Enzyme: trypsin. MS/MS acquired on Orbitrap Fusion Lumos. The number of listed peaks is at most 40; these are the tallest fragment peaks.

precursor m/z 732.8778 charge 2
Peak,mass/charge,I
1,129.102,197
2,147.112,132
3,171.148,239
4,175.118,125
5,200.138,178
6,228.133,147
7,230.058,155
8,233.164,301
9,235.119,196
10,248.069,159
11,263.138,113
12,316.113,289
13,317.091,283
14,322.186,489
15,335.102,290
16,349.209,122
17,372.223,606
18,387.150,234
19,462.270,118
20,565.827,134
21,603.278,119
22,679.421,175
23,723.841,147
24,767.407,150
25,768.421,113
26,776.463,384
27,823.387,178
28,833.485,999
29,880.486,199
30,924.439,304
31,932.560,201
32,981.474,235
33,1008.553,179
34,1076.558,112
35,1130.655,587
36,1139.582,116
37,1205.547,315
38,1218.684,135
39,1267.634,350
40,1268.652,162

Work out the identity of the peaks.
y1 +K (147.112), y3 +PQ (372.223), y6 +PPL (679.421), y7 +P (776.463), y8 +G (833.485), y9 +V (932.560), y11 +PT (1130.655), y11^2+ (565.827), b2 +C(cam)S (248.069), b3 +S (335.102), y1-H2O (129.102), b2-H2O (230.058), b3-H2O (317.091)

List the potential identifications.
{"C(cam)SSPTVGPPPLPQK": "99%"}

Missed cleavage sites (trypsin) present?
It has none.

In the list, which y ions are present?
y1, y3, y6, y7, y8, y9 and y11.

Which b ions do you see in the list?
b2 and b3.